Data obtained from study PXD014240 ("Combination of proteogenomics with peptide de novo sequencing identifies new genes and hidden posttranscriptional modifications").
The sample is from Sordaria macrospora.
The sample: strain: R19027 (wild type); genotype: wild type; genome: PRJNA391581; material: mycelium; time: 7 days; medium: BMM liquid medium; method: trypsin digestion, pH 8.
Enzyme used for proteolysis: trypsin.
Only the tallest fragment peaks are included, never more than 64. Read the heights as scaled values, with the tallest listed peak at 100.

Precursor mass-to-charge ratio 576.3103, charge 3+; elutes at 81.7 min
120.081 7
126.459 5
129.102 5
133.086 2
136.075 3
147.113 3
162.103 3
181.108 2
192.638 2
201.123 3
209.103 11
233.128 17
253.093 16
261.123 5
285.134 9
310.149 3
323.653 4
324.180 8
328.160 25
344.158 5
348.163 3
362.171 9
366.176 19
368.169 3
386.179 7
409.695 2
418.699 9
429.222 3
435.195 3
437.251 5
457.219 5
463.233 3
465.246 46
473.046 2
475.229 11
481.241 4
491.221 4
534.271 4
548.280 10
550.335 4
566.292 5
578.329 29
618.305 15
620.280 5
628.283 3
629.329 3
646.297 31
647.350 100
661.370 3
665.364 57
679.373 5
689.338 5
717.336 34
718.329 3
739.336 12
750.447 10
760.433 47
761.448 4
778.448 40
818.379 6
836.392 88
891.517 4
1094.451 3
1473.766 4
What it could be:
  HDLVISLIPYTFHAT | confident, 99%
Modified residues: none | Formula: C82H123N19O22 | Precursor mass error: +0.0 ppm | Cleavages seen: 10 of 14 | Organism: Sordaria macrospora | Neutral mass: 1725.909 Da | Order taken from the database: H1-D2, Y10-T11, H13-T15
Peak labels: 647.350 (b6-H2O+); 836.392 (y7+); 665.364 (b6+); 760.433 (b7-H2O+); 465.246 (b4+); 778.448 (b7+); 717.336 (internal PYTFHA); 646.297 (internal PYTFH); 578.329 (b5+); 328.160 (y3+); 366.176 (b3+); 233.128 (b4++); 253.093 (b2+); 739.336 (y6+); 475.229 (y4+); 209.103 (internal HA); 750.447 (a7+); 285.134 (internal FH); 362.171 (internal PYT); 418.699 (y7++); 324.180 (b6-H2O++); 120.081 (Imm-F); 386.179 (internal TFH); 818.379 (y7-H2O+); 566.292 (y10-H2O++); 457.219 (y4-H2O+); 261.123 (internal PY); 437.251 (a4+); 344.158 (internal PYT-H2O); 891.517 (b8+); 550.335 (a5+); 136.075 (Imm-Y); 348.163 (b3-H2O+); 201.123 (internal IS); 310.149 (y3-H2O+); 368.169 (internal TFH-H2O); 181.108 (internal HA-CO); 409.695 (y7-H2O++)